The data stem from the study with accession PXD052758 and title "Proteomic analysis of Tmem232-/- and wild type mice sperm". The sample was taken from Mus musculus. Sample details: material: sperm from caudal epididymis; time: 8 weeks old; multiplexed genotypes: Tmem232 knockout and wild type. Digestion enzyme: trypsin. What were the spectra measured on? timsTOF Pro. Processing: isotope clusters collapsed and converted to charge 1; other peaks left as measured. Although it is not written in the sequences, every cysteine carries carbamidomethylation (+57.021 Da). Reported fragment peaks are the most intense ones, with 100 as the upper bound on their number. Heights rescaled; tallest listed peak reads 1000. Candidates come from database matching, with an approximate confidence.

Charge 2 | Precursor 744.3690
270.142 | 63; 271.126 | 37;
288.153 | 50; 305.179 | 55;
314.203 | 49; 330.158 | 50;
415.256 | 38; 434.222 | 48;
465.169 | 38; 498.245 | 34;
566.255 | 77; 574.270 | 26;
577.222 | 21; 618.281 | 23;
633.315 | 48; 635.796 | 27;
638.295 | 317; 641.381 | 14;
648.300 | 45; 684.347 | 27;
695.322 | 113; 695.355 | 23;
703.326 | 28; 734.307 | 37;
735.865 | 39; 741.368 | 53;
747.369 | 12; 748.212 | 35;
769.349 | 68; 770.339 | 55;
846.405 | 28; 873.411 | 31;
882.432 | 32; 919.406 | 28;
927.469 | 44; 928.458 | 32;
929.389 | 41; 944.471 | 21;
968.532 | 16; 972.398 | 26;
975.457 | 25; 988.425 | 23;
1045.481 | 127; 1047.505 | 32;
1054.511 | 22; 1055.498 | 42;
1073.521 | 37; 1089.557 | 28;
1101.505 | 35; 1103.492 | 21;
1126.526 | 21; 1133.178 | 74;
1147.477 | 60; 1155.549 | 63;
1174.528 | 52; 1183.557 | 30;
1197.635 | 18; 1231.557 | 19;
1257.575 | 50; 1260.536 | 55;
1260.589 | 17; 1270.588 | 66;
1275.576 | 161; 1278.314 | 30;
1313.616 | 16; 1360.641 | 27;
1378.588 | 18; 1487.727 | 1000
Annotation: -
Best candidate: not identified
Precursor neutral mass: 1486.723 Da